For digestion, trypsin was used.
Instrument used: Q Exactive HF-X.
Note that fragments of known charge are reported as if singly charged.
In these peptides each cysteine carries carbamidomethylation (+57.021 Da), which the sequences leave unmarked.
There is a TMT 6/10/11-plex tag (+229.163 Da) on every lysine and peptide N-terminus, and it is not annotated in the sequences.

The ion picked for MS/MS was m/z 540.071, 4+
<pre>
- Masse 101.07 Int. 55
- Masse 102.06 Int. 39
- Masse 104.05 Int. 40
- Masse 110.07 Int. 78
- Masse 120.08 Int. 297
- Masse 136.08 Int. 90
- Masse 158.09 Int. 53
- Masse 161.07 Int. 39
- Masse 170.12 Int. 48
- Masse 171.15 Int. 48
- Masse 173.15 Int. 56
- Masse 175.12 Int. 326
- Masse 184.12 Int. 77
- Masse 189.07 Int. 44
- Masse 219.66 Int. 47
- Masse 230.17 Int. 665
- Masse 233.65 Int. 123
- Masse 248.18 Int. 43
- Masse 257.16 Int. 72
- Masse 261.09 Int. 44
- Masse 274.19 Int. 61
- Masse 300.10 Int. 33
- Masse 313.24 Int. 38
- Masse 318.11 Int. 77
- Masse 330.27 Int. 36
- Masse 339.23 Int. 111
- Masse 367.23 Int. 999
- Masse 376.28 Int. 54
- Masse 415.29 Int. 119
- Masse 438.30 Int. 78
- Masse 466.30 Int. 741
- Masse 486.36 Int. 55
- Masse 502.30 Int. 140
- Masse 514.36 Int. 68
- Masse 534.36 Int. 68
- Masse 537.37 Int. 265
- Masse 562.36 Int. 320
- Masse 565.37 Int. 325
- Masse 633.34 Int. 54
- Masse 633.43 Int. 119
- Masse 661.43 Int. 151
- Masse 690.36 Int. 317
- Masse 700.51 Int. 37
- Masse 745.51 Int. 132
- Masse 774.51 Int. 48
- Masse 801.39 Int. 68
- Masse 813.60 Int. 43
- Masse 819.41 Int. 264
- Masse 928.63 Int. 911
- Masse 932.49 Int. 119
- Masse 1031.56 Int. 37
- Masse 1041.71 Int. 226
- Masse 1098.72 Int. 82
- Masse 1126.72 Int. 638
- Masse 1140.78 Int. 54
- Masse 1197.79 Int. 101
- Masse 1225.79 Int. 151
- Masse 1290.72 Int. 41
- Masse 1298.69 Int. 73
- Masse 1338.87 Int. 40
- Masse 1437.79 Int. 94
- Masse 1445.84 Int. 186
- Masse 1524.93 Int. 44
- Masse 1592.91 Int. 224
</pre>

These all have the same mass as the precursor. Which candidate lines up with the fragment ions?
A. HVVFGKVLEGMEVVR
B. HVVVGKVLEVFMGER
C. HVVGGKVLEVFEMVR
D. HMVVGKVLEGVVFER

A (HVVFGKVLEGMEVVR).

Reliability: almost certain
Identified fragments:
  102.06 Imm-E
  104.05 Imm-M
  110.07 Imm-H
  120.08 Imm-F
  158.09 y1-NH3
  161.07 int GM-CO
  175.12 y1
  184.12 b1++
  189.07 int GM
  230.17 cleaved tag
  233.65 b2++
  257.16 y2-NH3
  261.09 int ME
  274.19 y2
  300.10 int EGM-H2O
  318.11 int EGM
  339.23 a1
  367.23 b1
  415.29 int GK
  438.30 a2
  466.30 b2
  502.30 y4
  514.36 int GKV
  537.37 a3
  562.36 int FGK
  565.37 b3
  633.34 y5
  661.43 b8-NH3++
  690.36 y6
  801.39 y7-H2O
  819.41 y7
  932.49 y8
  1031.56 y9
  1098.72 a6
  1126.72 b6
  1197.79 a7
  1225.79 b7
  1338.87 b8
  1445.84 y11
  1524.93 b10
  1592.91 y12